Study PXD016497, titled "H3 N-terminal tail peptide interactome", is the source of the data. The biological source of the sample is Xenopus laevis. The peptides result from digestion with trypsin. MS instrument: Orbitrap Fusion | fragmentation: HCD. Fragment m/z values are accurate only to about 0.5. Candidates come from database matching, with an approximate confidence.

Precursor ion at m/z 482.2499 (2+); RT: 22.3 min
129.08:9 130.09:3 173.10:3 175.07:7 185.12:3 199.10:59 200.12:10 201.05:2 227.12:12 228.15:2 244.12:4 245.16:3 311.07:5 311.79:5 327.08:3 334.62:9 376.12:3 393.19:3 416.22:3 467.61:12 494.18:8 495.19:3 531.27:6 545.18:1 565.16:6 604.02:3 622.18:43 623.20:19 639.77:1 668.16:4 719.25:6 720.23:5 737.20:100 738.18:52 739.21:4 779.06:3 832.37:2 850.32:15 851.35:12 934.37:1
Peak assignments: y7 at 737.20, a2 at 199.10, y7+i at 738.18, y6 at 622.18, y6+i at 623.20, y8 at 850.32, b2 at 227.12, y4 at 494.18, y1 at 175.07, y7-18 at 719.25, y5 at 565.16, y6^2 at 311.79, y2-18 at 244.12, y4+i at 495.19, y3 at 393.19, y3-17 at 376.12, y8-18 at 832.37
Suggested sequence: IIDGATMSR - 99%
Mods: none
Molecular formula: C39H70N12O14S
Backbone bonds with an ion: 7 of 8
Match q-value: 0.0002
Precursor neutral mass: 962.485 Da
Residues the ladder does not order: M7-S8